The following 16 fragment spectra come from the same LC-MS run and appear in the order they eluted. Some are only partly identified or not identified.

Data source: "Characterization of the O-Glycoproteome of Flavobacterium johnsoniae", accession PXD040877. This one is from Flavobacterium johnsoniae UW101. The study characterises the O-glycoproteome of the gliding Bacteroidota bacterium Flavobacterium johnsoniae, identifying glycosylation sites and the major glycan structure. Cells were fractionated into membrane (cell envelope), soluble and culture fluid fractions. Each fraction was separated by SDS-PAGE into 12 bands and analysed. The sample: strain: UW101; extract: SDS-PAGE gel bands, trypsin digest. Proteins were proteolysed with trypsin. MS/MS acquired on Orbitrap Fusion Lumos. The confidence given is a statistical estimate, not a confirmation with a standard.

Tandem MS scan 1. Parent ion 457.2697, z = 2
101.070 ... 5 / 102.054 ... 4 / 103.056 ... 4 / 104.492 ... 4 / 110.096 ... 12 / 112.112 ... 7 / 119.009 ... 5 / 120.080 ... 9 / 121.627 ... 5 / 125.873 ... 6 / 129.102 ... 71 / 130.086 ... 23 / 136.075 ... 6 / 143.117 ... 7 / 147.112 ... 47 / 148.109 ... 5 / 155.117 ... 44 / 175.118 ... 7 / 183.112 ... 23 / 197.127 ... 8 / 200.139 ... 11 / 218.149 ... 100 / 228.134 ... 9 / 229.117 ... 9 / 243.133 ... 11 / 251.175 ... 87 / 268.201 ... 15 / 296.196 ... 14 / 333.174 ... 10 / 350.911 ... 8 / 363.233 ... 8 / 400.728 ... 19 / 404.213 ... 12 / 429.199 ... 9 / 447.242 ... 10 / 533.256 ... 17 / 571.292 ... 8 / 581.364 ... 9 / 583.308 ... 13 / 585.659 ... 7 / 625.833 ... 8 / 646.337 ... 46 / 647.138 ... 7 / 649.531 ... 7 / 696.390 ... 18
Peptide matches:
1) [+26.0157]-LKLEADAK 85%
Assignments: y1 (147.112), y2 (218.149), y3 (333.174), y4 (404.213), y5 (533.256), y6 (646.337), b2 (268.201), b5 (581.364), b6 (696.390), y1-H2O (129.102), y1-NH3 (130.086), y2-H2O (200.139), b2-NH3 (251.175), a1 (112.112), int LE (243.133), int LEAD (429.199), E immonium (102.054)

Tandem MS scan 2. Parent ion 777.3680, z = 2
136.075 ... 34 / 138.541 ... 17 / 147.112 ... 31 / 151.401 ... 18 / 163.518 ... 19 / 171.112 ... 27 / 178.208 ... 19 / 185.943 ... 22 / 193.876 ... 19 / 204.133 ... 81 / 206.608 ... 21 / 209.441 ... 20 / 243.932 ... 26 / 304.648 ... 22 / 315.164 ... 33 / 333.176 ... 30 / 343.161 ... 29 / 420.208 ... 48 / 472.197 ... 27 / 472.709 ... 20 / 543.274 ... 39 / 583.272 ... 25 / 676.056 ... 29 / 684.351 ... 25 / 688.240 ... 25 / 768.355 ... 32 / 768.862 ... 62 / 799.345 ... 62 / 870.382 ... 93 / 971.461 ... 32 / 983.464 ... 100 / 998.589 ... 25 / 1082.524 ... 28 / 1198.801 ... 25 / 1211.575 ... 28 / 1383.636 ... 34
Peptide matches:
1) [+42.0106]-KGDEVLASEYSEGK 90%
Assignments: y1 (147.112), y2 (204.133), y3 (333.176), y4 (420.208), y5 (583.272), y7 (799.345), y8 (870.382), y9 (983.464), y10 (1082.524), y11 (1211.575), y13 (1383.636), b1 (171.112), b3 (343.161), b4 (472.197), b6 (684.351), b9 (971.461), a3 (315.164), precursor-H2O++ (768.355), precursor-NH3++ (768.862), Y immonium (136.075)

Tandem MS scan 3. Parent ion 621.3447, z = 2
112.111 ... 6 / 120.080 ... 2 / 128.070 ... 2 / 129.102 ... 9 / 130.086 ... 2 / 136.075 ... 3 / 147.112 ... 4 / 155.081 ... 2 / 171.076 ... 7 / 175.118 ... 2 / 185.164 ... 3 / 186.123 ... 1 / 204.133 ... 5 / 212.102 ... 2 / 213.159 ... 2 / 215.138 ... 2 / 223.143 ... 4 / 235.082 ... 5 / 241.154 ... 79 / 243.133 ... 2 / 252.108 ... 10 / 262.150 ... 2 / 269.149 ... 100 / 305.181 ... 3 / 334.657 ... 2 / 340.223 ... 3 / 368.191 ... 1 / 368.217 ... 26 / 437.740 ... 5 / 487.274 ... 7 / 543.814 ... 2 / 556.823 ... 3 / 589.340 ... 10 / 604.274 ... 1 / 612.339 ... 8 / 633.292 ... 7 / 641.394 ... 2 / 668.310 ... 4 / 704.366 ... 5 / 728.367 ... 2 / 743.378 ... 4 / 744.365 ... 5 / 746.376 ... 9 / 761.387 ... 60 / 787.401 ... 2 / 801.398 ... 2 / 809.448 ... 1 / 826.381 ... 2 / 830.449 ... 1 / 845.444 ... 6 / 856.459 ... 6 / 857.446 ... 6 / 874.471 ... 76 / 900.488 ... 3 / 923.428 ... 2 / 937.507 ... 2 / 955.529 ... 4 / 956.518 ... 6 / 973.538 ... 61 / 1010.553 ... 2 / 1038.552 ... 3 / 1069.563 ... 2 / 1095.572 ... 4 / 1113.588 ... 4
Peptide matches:
1) [+26.0157]-ELVIGDRQTGK 85%
Assignments: y1 (147.112), y2 (204.133), y3 (305.181), y5 (589.340), y6 (704.366), y7 (761.387), y8 (874.471), y8++ (437.740), y9 (973.538), y9++ (487.274), y10++ (543.814), b2 (269.149), b3 (368.217), b7 (809.448), b8 (937.507), b9 (1038.552), b10 (1095.572), y1-H2O (129.102), y1-NH3 (130.086), y2-H2O (186.123), y7-H2O (743.378), y7-NH3 (744.365), y8-H2O (856.459), y8-NH3 (857.446), y9-H2O (955.529), y9-NH3 (956.518), a1 (128.070), a2 (241.154), a3 (340.223), a9 (1010.553), precursor-H2O++ (612.339), int LV-CO (185.164), int LV (213.159)

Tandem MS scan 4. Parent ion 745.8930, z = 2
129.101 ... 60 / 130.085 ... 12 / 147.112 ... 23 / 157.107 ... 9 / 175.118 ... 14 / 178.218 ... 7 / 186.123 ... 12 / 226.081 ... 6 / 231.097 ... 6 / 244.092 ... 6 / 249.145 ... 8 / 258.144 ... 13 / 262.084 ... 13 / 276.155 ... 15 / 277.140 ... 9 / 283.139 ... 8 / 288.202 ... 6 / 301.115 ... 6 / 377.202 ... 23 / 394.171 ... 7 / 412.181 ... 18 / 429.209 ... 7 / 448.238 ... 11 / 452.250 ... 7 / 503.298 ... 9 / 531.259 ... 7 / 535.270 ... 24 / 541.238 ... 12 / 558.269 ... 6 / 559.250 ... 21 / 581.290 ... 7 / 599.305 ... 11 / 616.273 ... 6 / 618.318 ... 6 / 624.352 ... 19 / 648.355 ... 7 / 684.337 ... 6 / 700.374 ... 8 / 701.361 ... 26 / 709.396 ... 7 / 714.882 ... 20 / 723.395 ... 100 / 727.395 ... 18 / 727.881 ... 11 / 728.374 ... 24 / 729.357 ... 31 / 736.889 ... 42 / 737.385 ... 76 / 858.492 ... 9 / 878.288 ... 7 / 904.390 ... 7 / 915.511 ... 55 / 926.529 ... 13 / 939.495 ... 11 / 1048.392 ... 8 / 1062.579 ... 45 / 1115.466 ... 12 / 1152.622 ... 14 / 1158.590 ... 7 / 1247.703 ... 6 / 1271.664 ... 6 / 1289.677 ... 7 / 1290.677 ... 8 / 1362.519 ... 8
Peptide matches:
1) QN[+0.9840]GKFGIPLSATEK 99%
Assignments: y1 (147.112), y2 (276.155), y3 (377.202), y4 (448.238), y5 (535.270), y6 (648.355), y8 (858.492), y9 (915.511), y10 (1062.579), y12 (1247.703), y12++ (624.352), b2 (244.092), b3 (301.115), b4 (429.209), y1-H2O (129.101), y1-NH3 (130.085), y2-H2O (258.144), y7-H2O (727.395), b2-H2O (226.081), b4-NH3 (412.181), b5-H2O (558.269), b5-NH3 (559.250), b6-NH3 (616.273), b7-H2O (728.374), b7-NH3 (729.357), b9-NH3 (939.495), precursor-H2O++ (736.889), precursor-NH3++ (737.385), int GK (186.123), int TE (231.097), int PLSATE (599.305)

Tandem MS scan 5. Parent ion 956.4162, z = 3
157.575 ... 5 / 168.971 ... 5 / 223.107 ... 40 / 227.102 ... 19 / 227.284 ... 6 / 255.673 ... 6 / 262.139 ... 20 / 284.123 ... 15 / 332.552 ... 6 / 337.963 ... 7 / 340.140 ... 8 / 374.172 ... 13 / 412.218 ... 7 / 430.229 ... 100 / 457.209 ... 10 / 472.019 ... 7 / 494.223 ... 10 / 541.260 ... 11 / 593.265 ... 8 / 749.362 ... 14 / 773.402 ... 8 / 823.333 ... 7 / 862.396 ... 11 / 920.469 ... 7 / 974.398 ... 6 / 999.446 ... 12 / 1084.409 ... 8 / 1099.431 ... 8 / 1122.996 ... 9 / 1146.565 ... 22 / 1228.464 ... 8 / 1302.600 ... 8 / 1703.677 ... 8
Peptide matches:
1) SYKDEPAAHW[+15.9949]TC[+57.0215]DGSPEFTLEPADK 30%
Assignments: y2 (262.139), y4 (430.229), y7 (773.402), y8 (920.469), y10 (1146.565), y20++ (1122.996), b4 (494.223), b8 (862.396), b9 (999.446), b17++ (974.398), y4-H2O (412.218), y5-H2O (541.260), b15-H2O (1703.677), a2 (223.107), int EP (227.102), int PAD (284.123), int HW[+15.9949] (340.140), int PEF (374.172)

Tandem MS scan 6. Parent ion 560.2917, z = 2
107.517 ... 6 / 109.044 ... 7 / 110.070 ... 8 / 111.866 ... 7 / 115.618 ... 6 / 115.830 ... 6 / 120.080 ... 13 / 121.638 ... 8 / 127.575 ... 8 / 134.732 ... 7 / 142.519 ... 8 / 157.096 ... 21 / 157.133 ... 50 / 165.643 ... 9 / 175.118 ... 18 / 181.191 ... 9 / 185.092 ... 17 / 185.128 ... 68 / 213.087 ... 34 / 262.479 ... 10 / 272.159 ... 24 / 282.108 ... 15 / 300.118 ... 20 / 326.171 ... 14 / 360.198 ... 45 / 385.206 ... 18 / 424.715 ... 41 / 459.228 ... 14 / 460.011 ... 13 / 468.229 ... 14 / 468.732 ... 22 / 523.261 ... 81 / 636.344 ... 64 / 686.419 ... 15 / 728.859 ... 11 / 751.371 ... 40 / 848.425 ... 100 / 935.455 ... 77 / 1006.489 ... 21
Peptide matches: no peptide assigned

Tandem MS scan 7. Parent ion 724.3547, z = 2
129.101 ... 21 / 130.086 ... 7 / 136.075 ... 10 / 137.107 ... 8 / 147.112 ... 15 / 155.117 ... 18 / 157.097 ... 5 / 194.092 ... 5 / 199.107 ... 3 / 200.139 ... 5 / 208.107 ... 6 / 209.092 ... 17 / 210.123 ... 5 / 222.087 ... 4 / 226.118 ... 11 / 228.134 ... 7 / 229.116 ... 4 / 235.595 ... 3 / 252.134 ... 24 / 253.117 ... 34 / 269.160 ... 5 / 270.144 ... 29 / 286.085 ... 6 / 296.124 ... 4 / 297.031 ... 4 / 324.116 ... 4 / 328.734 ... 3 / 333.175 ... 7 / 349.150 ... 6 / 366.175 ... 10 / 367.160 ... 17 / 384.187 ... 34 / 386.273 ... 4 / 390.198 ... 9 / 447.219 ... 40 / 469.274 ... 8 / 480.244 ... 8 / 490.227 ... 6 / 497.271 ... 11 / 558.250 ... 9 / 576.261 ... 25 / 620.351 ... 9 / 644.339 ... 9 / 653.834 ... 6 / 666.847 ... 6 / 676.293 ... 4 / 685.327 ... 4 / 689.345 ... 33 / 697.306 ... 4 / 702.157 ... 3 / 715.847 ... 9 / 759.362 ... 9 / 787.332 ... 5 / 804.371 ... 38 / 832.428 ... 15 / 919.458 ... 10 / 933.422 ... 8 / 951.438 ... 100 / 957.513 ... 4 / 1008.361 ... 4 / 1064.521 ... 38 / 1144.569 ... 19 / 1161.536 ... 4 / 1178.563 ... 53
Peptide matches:
1) [+26.0157]-DKNIFDIEGGGEK 80%
Assignments: y1 (147.112), y3 (333.175), y4 (390.198), y5 (447.219), y6 (576.261), y7 (689.345), y8 (804.371), y9 (951.438), y10 (1064.521), y11 (1178.563), y12++ (653.834), b2 (270.144), b3 (384.187), b4 (497.271), b5 (644.339), b6 (759.362), y1-H2O (129.101), y1-NH3 (130.086), y6-H2O (558.250), y9-H2O (933.422), y11-NH3 (1161.536), b2-H2O (252.134), b2-NH3 (253.117), b3-H2O (366.175), b3-NH3 (367.160), b4-NH3 (480.244), a4 (469.274), precursor-NH3++ (715.847), int NI-CO (200.139), int NI (228.134), int DI (229.116), int NIFD (490.227)

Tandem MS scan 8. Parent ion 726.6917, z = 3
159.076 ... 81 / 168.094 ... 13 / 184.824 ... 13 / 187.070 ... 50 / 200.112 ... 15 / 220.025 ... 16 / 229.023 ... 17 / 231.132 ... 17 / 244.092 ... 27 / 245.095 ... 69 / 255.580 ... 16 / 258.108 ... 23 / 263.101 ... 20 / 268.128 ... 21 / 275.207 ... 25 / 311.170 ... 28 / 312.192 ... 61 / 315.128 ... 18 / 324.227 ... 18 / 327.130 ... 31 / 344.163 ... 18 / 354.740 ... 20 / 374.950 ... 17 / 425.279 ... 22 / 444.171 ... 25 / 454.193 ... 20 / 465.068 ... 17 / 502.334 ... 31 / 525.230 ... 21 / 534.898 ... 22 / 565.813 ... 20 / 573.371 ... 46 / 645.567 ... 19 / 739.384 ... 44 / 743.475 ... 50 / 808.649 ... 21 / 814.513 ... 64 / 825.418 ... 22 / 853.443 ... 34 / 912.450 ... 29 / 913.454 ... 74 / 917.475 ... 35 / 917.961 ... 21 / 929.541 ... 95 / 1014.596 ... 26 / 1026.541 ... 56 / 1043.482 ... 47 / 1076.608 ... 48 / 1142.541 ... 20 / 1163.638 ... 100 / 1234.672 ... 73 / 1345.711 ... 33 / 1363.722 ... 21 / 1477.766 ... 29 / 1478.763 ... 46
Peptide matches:
1) GTN[+0.9840]AEGAVDQASFDAGIANIKK 45%
2) GTNAEGAVDQ[+0.9840]ASFDAGIANIKK 25%
Localization is not certain.
Assignments for the leading candidate: y2 (275.207), y4 (502.334), y5 (573.371), y7 (743.475), y8 (814.513), y9 (929.541), y10 (1076.608), y11 (1163.638), y12 (1234.672), y14 (1477.766), y14++ (739.384), y18++ (917.475), b2 (159.076), y13-NH3 (1345.711), b4-H2O (327.130), int N[+0.9840]A (187.070), int DQ (244.092), int AEG (258.108), int FD (263.101), int DQA (315.128), y14 M+1 (1478.763)

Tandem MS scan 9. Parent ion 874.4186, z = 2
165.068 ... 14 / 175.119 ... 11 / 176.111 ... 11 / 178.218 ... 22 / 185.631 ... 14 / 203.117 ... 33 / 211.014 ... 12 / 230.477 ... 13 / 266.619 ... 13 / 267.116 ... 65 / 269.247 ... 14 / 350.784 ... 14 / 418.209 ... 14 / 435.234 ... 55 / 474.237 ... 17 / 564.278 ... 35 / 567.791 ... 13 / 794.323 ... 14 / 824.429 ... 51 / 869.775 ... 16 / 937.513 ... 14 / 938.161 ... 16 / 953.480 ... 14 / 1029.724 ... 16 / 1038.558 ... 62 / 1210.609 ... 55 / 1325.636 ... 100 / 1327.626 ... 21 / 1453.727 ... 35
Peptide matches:
1) M[+15.9949]FKDGDTIFIEP[+15.9949]FR 75%
Assignments: y1 (175.119), y3 (435.234), y4 (564.278), y6 (824.429), y7 (937.513), y8 (1038.558), y10 (1210.609), y11 (1325.636), y12 (1453.727), y3-NH3 (418.209), b4-CH4SO (474.237), a2 (267.116)

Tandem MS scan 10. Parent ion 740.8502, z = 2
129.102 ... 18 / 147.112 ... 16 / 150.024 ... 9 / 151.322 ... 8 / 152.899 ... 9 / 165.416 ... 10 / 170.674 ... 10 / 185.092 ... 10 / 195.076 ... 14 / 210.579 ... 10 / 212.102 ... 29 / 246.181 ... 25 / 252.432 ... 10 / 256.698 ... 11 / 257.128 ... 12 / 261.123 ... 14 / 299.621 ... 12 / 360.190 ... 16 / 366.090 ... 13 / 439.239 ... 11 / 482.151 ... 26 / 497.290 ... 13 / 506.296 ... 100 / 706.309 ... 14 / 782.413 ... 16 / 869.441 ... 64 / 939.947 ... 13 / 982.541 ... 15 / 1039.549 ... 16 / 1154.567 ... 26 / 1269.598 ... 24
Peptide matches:
1) NPDDGISM[+31.9898]IPYVK 85%
Assignments: y1 (147.112), y2 (246.181), y4 (506.296), y6 (782.413), y7 (869.441), y9 (1039.549), y10 (1154.567), y11 (1269.598), b2 (212.102), y1-H2O (129.102), b2-NH3 (195.076), b5-NH3 (482.151), int PY (261.123), int PYV (360.190)

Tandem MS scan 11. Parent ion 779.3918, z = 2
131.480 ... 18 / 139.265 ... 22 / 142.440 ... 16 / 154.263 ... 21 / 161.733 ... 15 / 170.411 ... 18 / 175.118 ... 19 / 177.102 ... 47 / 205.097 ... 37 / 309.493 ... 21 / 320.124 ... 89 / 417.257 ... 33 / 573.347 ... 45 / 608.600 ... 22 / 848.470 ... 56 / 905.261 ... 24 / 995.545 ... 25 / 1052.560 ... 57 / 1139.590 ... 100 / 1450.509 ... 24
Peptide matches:
1) GFDVSGFFQGVGK[+57.0215]R 75%
Assignments: y1 (175.118), y3 (417.257), y5 (573.347), y7 (848.470), y8 (995.545), y9 (1052.560), y10 (1139.590), b2 (205.097), b3 (320.124), a2 (177.102)

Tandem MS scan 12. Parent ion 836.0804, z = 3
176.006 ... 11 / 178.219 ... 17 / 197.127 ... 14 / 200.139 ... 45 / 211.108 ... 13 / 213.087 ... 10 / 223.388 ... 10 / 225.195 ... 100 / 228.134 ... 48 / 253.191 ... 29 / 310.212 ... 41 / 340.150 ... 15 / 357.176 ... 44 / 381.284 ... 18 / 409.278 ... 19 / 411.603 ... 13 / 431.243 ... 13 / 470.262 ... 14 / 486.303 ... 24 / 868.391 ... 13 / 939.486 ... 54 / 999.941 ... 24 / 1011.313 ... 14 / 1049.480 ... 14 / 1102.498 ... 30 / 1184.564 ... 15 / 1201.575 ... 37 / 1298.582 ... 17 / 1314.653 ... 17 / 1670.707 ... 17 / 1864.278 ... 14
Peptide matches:
1) [+26.0157]-IIGVVSQINEEDEDPSKDDIHK 35%
Assignments: y8 (939.486), y11 (1298.582), y14 (1670.707), y17++ (999.941), y18++ (1049.480), b2 (253.191), b3 (310.212), b4 (409.278), a2 (225.195), a4 (381.284), int IN-CO (200.139), int DP (213.087), int IN (228.134), int INE (357.176)

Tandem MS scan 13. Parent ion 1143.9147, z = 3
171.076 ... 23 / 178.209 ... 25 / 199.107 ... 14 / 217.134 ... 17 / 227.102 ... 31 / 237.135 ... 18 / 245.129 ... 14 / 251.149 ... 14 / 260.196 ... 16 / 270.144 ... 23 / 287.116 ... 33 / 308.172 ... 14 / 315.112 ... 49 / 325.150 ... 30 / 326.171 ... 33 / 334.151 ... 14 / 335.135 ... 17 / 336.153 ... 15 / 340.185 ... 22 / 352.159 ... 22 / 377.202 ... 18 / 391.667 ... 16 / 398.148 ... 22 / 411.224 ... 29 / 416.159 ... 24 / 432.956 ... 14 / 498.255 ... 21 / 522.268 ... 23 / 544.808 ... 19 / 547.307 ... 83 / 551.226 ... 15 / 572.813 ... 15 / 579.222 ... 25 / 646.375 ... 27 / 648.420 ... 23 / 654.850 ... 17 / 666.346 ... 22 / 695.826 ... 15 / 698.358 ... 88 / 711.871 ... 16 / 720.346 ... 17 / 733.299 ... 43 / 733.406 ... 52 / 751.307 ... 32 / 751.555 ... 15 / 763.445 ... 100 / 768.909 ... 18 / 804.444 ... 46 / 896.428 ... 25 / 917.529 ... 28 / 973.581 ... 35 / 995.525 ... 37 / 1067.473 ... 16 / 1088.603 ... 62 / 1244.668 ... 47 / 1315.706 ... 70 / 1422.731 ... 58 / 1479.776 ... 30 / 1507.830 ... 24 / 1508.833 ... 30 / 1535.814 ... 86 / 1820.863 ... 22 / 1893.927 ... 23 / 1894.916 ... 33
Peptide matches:
1) IKGLHVDPIDYGNIPGC[+57.0215]TYATPEIASVGLTEK with an M+1 precursor 90%
Assignments: y3 (377.202), y5 (547.307), y6 (646.375), y7 (733.406), y8 (804.444), y9 (917.529), y12 (1244.668), y13 (1315.706), y18 (1893.927), b6 (648.420), b7 (763.445), b9 (973.581), b10 (1088.603), b10++ (544.808), b12++ (654.850), b13 (1422.731), b13++ (711.871), b14 (1535.814), y4-NH3++ (237.135), a14 (1507.830), int TP (199.107), int PE (227.102), int LH (251.149), int ATP (270.144), int GLH (308.172), int PGC[+57.0215] (315.112), int DPI (326.171), int YGN (335.135), int TYA (336.153), int PEI (340.185), int HVD (352.159), int PEIA (411.224), int PGC[+57.0215]T (416.159), int PEIAS (498.255), int PGC[+57.0215]TY (579.222), a14 M+1 (1508.833), y18 M+1 (1894.916)

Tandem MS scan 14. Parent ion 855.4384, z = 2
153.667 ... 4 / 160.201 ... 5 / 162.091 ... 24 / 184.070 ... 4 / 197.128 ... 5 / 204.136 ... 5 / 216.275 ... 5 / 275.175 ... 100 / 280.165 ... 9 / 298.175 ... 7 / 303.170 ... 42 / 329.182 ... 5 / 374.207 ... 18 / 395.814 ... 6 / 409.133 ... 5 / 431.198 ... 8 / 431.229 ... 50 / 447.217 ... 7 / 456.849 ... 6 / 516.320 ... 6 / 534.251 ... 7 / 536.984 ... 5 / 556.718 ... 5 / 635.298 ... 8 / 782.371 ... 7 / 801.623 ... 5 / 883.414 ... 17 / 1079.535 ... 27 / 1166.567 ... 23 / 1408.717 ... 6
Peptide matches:
1) [+26.0157]-LYAGLSPVTFTSADNK 90%
Assignments: y4 (447.217), y5 (534.251), y6 (635.298), y7 (782.371), y8 (883.414), y10 (1079.535), y11 (1166.567), b2 (303.170), b3 (374.207), b4 (431.229), a2 (275.175), int PV (197.128), int LSP-H2O (280.165), int LSP (298.175), int AGLS (329.182)

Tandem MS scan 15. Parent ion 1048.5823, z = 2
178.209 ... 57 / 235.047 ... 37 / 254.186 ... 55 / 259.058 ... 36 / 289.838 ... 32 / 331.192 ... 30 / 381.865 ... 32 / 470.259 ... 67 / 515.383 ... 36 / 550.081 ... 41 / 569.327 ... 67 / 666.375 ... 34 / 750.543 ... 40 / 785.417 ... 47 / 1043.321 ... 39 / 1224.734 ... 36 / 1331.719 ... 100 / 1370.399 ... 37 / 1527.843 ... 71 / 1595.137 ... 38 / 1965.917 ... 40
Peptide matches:
1) [+26.0157]-VKTDVPVPVDVFNIADITK 35%
Assignments: y12 (1331.719), y14 (1527.843), b2 (254.186), b4 (470.259), b5 (569.327), b6 (666.375)

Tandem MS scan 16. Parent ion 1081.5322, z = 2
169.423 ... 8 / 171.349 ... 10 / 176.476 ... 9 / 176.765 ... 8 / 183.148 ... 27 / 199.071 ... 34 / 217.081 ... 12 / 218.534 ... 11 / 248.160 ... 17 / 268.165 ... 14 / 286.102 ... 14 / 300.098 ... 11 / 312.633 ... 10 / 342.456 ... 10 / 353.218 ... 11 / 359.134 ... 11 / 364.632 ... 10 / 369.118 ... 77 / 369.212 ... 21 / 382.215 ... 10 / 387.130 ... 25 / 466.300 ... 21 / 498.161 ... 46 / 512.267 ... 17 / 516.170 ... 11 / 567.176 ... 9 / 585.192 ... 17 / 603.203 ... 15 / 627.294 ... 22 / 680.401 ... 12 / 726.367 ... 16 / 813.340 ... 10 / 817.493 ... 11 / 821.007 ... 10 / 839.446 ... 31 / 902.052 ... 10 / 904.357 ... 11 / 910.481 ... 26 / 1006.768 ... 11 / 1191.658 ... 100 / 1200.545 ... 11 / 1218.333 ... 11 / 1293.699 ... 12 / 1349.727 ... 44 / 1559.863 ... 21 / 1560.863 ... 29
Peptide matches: unknown